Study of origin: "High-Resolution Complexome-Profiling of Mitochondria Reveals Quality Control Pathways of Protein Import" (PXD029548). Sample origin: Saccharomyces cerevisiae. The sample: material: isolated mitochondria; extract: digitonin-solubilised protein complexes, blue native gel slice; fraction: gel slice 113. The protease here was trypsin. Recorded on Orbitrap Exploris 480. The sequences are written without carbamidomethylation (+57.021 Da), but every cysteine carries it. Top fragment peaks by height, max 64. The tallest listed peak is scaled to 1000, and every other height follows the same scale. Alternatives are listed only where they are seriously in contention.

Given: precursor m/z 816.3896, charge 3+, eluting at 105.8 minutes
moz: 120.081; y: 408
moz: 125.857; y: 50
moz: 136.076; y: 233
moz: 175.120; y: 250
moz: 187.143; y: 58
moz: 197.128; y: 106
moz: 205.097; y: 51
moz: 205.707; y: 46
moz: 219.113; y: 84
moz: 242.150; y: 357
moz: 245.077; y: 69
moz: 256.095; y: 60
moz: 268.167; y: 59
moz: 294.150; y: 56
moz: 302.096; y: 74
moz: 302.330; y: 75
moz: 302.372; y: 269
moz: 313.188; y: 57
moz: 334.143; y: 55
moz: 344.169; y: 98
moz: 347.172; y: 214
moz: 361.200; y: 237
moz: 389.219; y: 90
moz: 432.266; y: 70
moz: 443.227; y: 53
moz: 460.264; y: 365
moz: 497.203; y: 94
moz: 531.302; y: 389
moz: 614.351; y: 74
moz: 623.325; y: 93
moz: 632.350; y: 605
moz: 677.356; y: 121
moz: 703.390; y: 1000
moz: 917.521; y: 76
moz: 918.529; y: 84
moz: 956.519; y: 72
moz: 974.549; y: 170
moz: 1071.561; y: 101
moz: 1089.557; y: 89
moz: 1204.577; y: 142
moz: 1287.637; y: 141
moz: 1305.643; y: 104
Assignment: GAIFAYDEGFATDDGTLATAVWR
Assignment confidence: secure
PTMs: none; Error: +1.2 ppm; Share of listed intensity explained: 80%; Bond coverage: 14 of 22; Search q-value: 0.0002; Source protein: Protein CBP3, mitochondrial (CBP3, P21560); Neutral mass: 2446.147 Da; Order taken from the database: G1-I3, D7-A11, T16-L17, A20-V21
Labelled peaks:
| m/z | ion |
|---|---|
| 120.08 | F immonium |
| 136.08 | Y immonium |
| 175.12 | y1 |
| 205.10 | int GF |
| 219.11 | int FA |
| 242.15 | b3 |
| 245.08 | int DE |
| 302.10 | int DEG |
| 344.17 | y2-NH3 |
| 361.20 | y2 |
| 389.22 | b4 |
| 460.26 | b5 |
| 497.20 | int FAYD |
| 531.30 | y4 |
| 614.35 | y5-H2O |
| 623.33 | b6 |
| 632.35 | y5 |
| 703.39 | y6 |
| 917.52 | y8 |
| 918.53 | y8 13C |
| 956.52 | y9-H2O |
| 974.55 | y9 |
| 1071.56 | y10-H2O |
| 1089.56 | y10 |
| 1204.58 | y11 |
| 1287.64 | y12-H2O |
| 1305.64 | y12 |